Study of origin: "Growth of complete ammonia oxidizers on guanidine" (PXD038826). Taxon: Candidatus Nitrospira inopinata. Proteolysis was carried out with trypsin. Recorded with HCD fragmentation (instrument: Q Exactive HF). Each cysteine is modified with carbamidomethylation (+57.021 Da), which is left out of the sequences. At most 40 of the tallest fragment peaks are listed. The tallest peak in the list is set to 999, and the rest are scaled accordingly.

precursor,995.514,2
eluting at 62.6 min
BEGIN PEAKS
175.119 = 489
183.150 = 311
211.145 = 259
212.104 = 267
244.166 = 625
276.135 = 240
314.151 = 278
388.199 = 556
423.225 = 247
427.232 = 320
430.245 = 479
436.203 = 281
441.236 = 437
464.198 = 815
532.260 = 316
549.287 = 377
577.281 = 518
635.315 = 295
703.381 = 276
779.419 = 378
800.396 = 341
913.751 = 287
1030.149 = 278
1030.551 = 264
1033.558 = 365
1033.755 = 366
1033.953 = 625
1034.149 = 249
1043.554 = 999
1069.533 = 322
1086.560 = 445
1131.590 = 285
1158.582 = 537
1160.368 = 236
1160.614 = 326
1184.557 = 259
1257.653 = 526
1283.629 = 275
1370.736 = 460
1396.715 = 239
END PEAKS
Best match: unassigned